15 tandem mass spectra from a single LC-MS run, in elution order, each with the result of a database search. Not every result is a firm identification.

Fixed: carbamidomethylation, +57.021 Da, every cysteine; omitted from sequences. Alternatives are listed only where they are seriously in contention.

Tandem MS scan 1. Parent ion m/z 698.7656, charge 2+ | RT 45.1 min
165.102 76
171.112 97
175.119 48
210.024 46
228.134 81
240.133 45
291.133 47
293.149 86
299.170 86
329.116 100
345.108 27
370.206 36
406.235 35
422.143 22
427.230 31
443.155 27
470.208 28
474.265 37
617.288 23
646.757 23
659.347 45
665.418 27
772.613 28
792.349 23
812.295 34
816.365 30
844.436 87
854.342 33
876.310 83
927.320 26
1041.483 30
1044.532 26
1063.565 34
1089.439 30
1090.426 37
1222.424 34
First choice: FCNVGPDDCYK with a sodium ion in place of a proton (+21.982 Da) (unlocalised)
Confidence: 0.90
Fragment assignments: 470.208 y3, 876.310 y7, 1089.439 y9, 422.143 b3, 812.295 b7, 927.320 b8, 293.149 y2-NH3

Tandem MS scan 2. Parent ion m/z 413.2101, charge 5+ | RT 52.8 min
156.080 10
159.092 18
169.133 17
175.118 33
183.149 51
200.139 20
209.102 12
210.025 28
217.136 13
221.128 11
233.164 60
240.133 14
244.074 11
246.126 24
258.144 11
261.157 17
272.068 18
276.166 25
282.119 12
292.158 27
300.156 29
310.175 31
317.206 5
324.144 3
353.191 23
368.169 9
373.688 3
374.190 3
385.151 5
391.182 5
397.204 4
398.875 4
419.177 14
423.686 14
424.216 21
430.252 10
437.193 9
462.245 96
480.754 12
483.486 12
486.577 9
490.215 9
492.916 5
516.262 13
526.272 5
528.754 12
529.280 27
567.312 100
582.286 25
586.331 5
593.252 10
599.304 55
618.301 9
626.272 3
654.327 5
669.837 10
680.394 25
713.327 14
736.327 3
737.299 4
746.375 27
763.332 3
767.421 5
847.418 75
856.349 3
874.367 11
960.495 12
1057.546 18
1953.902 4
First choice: LQCLAHGSHPITFHWTR via the M+1 peak
Confidence: 0.95
Molecular formula: C93H137N29O23S
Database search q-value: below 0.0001
Fragment assignments: 175.118 y1, 276.166 y2, 462.245 y3, 599.304 y4, 300.156 y4++, 746.375 y5, 373.688 y5++, 847.418 y6, 424.216 y6++, 960.495 y7, 480.754 y7++, 1057.546 y8, 529.280 y8++, 353.191 y8+++, 398.875 y9+++, 669.837 y11++, 516.262 y13+++, 582.286 y4-NH3, 385.151 b3-NH3, 374.190 a3, 209.102 int AH, 282.119 int HGS, 324.144 int HW, 419.177 int HGSH, 159.092 imm W

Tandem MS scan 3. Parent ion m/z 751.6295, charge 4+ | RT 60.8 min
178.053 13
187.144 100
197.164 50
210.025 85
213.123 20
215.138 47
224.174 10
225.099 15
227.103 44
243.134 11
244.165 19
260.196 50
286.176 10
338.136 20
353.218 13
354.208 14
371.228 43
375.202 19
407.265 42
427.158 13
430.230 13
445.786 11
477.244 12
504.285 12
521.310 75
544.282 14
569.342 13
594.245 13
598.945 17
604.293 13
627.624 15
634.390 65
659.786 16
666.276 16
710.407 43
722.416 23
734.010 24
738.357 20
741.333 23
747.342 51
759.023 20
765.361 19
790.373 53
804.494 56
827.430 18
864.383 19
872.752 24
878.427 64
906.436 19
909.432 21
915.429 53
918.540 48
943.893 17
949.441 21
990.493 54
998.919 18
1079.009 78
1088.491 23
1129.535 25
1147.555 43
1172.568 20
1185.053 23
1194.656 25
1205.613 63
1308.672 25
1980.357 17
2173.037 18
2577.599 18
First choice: KIEPELHGSN[Deamidated]EVHSHDSSTNGLINFIK
Confidence: 0.55
Other contenders: KIEPELHGSNEVHSHDSSTNGLINFIK via the M+1 peak 0.35
Deamidation and a 13C precursor both add about 1 Da.
Fragment assignments, assuming the first: 260.196 y2, 407.265 y3, 521.310 y4, 634.390 y5, 804.494 y7, 918.540 y8, 1308.672 y12, 1079.009 y20++, 1147.555 y21++, 765.361 y21+++, 878.427 y24+++, 371.228 b3, 710.407 b6, 604.293 b16+++, 949.441 b17++, 734.010 b20+++, 915.429 b25+++, 504.285 y4-NH3, 224.174 b2-H2O, 353.218 b3-H2O, 354.208 b3-NH3, 375.202 int INF, 427.158 int SHDS, 477.244 int PELH

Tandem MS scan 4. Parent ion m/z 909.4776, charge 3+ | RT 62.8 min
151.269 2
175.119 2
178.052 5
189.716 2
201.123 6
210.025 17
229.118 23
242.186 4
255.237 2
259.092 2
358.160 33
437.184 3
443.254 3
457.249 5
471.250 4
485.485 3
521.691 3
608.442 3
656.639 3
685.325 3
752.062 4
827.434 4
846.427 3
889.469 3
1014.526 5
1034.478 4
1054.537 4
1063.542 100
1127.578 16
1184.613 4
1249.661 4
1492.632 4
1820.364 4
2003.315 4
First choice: VEEIKPSWTARPICLPCTKPANR via the M+3 peak
Confidence: 0.90
Molecular formula: C119H195N35O34S2
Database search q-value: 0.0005
Fragment assignments: 175.119 y1, 457.249 y4, 846.427 y7, 827.434 y14++, 1014.526 y17++, 229.118 b2, 358.160 b3, 471.250 b4, 1054.537 y18-NH3++, 201.123 a2

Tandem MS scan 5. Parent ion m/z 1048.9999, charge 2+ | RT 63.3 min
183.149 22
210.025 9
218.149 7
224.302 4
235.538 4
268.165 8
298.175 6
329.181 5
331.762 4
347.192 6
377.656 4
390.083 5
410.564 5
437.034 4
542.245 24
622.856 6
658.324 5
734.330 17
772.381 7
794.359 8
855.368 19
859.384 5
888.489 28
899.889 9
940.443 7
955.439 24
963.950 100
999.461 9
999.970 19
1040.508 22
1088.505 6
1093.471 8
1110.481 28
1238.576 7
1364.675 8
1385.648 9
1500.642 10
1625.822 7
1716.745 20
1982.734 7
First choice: VAPLSEDFKGQMGPAAEEAK plus a sodium ion in place of a proton (+21.982 Da), site not determined
Confidence: 0.90
Fragment assignments: 218.149 y2, 347.192 y3, 794.359 y8, 1110.481 y11, 1238.576 y12, 1385.648 y13, 1716.745 y16, 963.950 y18++, 999.461 y19++, 268.165 b3, 329.181 y3-H2O, 1093.471 y11-NH3, 955.439 y18-NH3++, 298.175 int PLS, 542.245 int PLSED, 999.970 y19++ isotope

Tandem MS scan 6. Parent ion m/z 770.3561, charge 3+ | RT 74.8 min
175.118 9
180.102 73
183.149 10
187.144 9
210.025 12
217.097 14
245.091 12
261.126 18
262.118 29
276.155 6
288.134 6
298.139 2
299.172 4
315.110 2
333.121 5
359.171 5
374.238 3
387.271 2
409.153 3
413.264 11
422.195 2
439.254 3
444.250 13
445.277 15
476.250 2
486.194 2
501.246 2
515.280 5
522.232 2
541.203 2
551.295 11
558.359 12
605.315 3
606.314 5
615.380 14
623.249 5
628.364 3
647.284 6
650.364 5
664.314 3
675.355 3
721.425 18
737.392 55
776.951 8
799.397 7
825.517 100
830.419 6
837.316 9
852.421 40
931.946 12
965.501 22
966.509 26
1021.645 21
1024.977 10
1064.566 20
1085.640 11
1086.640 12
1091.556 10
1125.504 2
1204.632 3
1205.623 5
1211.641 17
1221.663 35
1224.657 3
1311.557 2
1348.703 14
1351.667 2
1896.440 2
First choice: FNADSDSSHHFVLN[Deamidated]SVGFATR
Confidence: 0.99
Molecular formula: C101H145N29O34
Precursor error: -1.9 ppm
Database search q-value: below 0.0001
Fragment assignments: 175.118 y1, 551.295 y5, 276.155 y5++, 650.364 y6, 737.392 y7, 852.421 y8, 965.501 y9, 1064.566 y10, 1211.641 y11, 606.314 y11++, 1348.703 y12, 830.419 y15++, 262.118 b2, 623.249 b11++, 245.091 b2-NH3, 541.203 b10-NH3++, 422.195 int HHF, 966.509 y9 isotope

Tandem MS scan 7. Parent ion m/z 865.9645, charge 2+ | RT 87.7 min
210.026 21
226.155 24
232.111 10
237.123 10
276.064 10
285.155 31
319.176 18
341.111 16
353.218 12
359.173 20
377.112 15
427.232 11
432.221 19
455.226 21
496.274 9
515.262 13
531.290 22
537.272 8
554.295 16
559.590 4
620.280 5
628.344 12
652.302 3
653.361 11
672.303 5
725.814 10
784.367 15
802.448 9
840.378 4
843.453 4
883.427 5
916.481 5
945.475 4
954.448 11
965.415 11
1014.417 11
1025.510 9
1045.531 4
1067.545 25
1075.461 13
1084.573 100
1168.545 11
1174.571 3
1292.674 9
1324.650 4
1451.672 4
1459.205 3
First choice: GVQFTIPGSNVVVNGNK via the M+1 peak
Confidence: 0.90
Molecular formula: C76H124N22O24
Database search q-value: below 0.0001
Fragment assignments: 531.290 y5, 843.453 y8, 1084.573 y11, 285.155 b3, 432.221 b4, 1067.545 y11-NH3, 515.262 b5-H2O, 628.344 b6-H2O, 455.226 int PGSNV, 554.295 int PGSNVV

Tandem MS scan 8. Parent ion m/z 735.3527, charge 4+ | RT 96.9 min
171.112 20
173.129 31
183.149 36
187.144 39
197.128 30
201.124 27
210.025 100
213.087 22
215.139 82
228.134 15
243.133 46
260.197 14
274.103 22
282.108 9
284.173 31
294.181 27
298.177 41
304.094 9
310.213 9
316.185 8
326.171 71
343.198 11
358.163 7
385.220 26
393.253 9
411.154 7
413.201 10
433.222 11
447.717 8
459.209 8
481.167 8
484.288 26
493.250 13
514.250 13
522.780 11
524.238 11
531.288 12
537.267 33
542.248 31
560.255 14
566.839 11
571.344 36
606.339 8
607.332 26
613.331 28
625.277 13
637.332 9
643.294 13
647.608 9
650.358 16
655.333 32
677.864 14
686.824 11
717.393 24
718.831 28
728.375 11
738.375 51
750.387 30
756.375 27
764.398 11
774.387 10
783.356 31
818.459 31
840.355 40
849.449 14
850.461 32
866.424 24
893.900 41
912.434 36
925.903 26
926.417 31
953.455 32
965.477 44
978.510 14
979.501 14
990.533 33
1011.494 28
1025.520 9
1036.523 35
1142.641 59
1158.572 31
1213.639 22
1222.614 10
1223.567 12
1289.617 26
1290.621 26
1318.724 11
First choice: LEDTTITLTVGNDGAM[Oxidation]MFNFHEVTHK via the M+1 peak
Confidence: 0.80
Other contenders: LEDTTITLTVGNDGAMM[Oxidation]FNFHEVTHK via the M+1 peak 0.15
The site of the modification is ambiguous.
Fragment assignments, assuming the first: 284.173 y2, 385.220 y3, 484.288 y4, 613.331 y5, 750.387 y6, 1011.494 y8, 1158.572 y9, 1289.617 y10, 718.831 y11++, 840.355 y14++, 925.903 y16++, 1290.621 y23++, 243.133 b2, 358.163 b3, 459.209 b4, 560.255 b5, 774.387 b7, 686.824 y11-CH4SO++, 893.900 y16-CH4SO++, 542.248 b5-H2O, 655.333 b6-H2O, 756.375 b7-H2O, 215.139 a2, 298.177 int TTI-H2O, 316.185 int TTI

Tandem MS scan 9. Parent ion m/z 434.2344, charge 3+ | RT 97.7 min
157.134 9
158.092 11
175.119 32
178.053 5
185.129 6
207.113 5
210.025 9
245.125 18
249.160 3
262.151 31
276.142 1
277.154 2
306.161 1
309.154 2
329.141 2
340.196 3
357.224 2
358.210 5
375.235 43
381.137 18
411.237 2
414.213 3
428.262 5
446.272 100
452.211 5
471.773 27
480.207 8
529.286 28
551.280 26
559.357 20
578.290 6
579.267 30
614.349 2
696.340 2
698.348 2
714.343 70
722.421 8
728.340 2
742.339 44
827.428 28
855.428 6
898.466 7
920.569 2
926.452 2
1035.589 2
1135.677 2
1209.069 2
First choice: GSVDVVYLALSR + a sodium ion in place of a proton (+21.982 Da) (site open)
Confidence: 0.90
Fragment assignments: 175.119 y1, 262.151 y2, 375.235 y3, 446.272 y4, 559.357 y5, 722.421 y6, 529.286 y9++, 381.137 b4, 480.207 b5, 742.339 b7, 855.428 b8, 926.452 b9, 158.092 y1-NH3, 245.125 y2-NH3, 357.224 y3-H2O, 358.210 y3-NH3, 428.262 y4-H2O, 452.211 a5, 714.343 a7, 827.428 a8, 898.466 a9, 157.134 int LA-CO, 185.129 int LA, 249.160 int YL-CO, 277.154 int YL

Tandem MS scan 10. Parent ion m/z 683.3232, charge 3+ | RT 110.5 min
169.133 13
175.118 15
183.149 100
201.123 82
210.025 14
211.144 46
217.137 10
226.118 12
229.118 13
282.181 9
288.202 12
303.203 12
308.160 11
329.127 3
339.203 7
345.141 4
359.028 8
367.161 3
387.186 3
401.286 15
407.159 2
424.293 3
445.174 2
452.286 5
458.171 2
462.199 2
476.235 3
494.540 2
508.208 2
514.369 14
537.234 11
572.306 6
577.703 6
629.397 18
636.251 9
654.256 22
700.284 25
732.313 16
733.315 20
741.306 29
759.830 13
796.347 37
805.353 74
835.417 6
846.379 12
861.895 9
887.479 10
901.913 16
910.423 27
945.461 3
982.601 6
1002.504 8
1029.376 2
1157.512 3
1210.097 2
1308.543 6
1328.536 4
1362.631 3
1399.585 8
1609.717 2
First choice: EVPLPIAGIEAGMCGPDGVK with a potassium ion in place of a proton (+37.956 Da) (unlocalised)
Confidence: 0.40
Fragment assignments: 303.203 y3, 572.306 y6, 636.251 y12++, 1328.536 y13, 1399.585 y14, 700.284 y14++, 1609.717 y16, 805.353 y16++, 861.895 y17++, 910.423 y18++, 229.118 b2, 796.347 y16-H2O++, 901.913 y18-NH3++, 308.160 b3-H2O, 201.123 a2, 282.181 int PIA, 339.203 int PIAG, 452.286 int PIAGI

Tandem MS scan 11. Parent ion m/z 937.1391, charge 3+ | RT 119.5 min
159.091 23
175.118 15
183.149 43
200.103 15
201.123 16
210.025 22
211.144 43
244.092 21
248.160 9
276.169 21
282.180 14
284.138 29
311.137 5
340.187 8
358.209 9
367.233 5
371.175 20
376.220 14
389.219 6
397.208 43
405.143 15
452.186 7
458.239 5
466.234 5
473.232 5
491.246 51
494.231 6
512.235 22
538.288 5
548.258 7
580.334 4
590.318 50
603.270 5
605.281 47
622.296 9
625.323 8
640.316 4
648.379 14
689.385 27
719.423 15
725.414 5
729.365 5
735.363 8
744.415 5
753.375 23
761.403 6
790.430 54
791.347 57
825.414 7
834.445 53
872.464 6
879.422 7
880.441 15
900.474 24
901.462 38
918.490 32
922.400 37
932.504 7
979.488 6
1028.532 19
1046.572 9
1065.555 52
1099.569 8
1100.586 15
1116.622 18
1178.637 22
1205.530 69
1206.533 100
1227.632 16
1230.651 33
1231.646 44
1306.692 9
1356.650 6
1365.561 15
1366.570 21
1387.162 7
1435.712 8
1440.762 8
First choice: FKPLADDLQAQM[Oxidation]EQLFQTVVDQTK
Confidence: 0.99
Molecular formula: C124H197N31O41S
Precursor error: -1.8 ppm
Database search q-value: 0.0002
Fragment assignments: 248.160 y2, 376.220 y3, 491.246 y4, 590.318 y5, 689.385 y6, 790.430 y7, 918.490 y8, 1065.555 y9, 1178.637 y10, 1306.692 y11, 276.169 b2, 900.474 b8, 1028.532 b9, 1099.569 b10, 1227.632 b11, 358.209 y3-H2O, 473.232 y4-H2O, 901.462 y8-NH3, 1356.650 b12-H2O, 282.180 int PLA, 389.219 int QLF, 397.208 int PLAD, 405.143 int QM[Oxidation]E, 512.235 int PLADD

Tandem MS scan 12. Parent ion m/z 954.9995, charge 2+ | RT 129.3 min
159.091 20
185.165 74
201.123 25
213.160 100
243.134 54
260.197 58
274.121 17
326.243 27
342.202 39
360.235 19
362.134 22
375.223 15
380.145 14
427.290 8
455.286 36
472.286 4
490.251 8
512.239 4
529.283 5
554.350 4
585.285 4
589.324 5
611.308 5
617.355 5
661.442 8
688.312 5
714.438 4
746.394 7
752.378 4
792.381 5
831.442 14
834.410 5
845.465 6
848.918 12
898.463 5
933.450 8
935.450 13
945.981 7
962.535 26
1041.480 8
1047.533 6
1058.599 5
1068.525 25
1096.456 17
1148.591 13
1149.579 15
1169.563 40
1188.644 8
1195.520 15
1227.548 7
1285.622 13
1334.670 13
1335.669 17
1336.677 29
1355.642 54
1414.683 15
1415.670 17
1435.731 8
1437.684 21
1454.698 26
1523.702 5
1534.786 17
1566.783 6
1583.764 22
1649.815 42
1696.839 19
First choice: LVLEVWTLTNEVDDLK and a sodium ion in place of a proton (+21.982 Da), position not fixed by the fragments
Confidence: 0.90
Fragment assignments: 260.197 y2, 375.223 y3, 490.251 y4, 589.324 y5, 1068.525 y9, 1169.563 y10, 585.285 y10++, 1355.642 y11, 1454.698 y12, 1583.764 y13, 792.381 y13++, 1696.839 y14, 848.918 y14++, 898.463 y15++, 213.160 b2, 326.243 b3, 455.286 b4, 554.350 b5, 1534.786 b13, 1649.815 b14, 1437.684 y12-NH3, 185.165 a2, 427.290 a4, 243.134 int LE, 342.202 int VLE, 159.091 imm W

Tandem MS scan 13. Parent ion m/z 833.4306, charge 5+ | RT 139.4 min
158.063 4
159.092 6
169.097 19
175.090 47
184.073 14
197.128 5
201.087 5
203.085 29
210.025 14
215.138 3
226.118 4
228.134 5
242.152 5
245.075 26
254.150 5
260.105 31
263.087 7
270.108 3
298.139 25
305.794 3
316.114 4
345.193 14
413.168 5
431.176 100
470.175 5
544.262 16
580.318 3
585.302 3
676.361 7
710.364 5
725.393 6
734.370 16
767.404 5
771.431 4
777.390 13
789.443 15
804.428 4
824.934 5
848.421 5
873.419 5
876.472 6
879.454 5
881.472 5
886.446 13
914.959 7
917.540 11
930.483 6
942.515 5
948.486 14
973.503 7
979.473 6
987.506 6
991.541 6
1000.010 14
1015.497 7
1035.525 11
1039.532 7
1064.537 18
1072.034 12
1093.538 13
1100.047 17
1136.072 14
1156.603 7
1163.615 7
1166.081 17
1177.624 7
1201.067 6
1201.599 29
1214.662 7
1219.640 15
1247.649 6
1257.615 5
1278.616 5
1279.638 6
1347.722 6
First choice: MAGLGLYGHYVR[Deamidated]PHVGTYLDEAITSIKGYLDKVLPAED
Confidence: 0.15
Other contenders: MAGLGLYGHYVRPHVGTYLDEAITSIKGYLDKVLPAED via the M+1 peak 0.10
Deamidation and a 13C precursor both add about 1 Da.
Fragment assignments, assuming the first: 263.087 y2, 431.176 y4, 544.262 y5, 771.431 y7, 886.446 y8, 1219.640 y11, 1347.722 y12, 824.934 y15++, 881.472 y16++, 203.085 b2, 260.105 b3, 777.390 b14++, 987.506 b18++, 1166.081 b21++, 1201.599 b22++, 245.075 y2-H2O, 316.114 y3-H2O, 413.168 y4-H2O, 1247.649 y23-NH3++, 1035.525 b19-NH3++, 175.090 a2, 169.097 int PA, 197.128 int IT-H2O, 201.087 int EA, 215.138 int IT, 228.134 int GLG, 242.152 int AGL, 298.139 int PAE

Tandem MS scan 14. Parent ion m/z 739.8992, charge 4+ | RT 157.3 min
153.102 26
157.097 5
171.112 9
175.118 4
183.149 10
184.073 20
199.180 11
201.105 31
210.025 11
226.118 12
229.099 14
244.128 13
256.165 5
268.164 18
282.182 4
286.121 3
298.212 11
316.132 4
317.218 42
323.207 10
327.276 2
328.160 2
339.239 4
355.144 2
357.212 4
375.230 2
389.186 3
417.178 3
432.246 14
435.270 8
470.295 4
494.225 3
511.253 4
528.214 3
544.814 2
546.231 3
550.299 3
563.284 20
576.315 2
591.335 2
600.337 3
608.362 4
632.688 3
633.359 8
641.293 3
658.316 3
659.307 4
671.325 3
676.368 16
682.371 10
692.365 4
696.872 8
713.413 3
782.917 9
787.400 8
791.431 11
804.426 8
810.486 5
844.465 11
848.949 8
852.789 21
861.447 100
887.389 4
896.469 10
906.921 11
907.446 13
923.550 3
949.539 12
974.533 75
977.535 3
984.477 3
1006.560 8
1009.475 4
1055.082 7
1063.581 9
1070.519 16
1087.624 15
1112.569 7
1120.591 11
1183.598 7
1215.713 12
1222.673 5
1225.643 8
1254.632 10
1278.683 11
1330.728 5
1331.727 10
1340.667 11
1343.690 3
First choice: LGPMSTELNN[Deamidated]PLKDIDKIIGQLMDGLK via the M+2 peak
Confidence: 0.75
Other contenders: LGPMSTELN[Deamidated]NPLKDIDKIIGQLMDGLK via the M+2 peak 0.10
Fragment assignments, assuming the first: 317.218 y3, 432.246 y4, 563.284 y5, 676.368 y6, 804.426 y7, 861.447 y8, 974.533 y9, 1087.624 y10, 1215.713 y11, 608.362 y11++, 1330.728 y12, 1006.560 y18++, 1063.581 y19++, 1278.683 y23++, 852.789 y23+++, 896.469 y24+++, 696.872 y25++++, 171.112 b2, 268.164 b3, 787.400 y7-NH3, 713.413 y13-H2O++, 153.102 b2-H2O, 201.105 int PM-CO, 229.099 int PM, 244.128 int KD, 286.121 int GPM, 316.132 int PMS, 339.239 int PLK, 357.212 int LKD, 417.178 int PMST, 470.295 int LKDI, 659.307 int PMSTEL, 682.371 int PLKDID, 1331.727 y12 isotope

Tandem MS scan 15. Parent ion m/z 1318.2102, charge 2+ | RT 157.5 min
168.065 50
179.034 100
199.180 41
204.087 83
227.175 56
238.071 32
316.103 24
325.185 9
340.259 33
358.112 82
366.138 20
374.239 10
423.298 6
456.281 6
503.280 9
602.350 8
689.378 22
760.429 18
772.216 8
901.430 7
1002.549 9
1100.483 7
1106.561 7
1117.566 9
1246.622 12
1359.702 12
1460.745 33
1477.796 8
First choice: LIILTQEYTVTLEDLEASVENLK via the M+1 peak
Confidence: 0.98
Molecular formula: C118H196N26O41
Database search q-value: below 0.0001
Fragment assignments: 374.239 y3, 503.280 y4, 602.350 y5, 689.378 y6, 760.429 y7, 1002.549 y9, 1117.566 y10, 1246.622 y11, 1359.702 y12, 1460.745 y13, 227.175 b2, 340.259 b3, 199.180 a2, 456.281 int ILTQ

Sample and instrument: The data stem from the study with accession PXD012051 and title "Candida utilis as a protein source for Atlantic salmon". Sample: Salmo salar. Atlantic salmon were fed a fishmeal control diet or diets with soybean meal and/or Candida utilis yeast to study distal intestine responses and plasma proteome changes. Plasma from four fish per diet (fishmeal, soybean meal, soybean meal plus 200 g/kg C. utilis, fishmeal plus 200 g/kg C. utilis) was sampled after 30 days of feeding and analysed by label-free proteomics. Experimental condition: material: blood plasma. The digestion used trypsin. For these measurements the instrument was Q Exactive.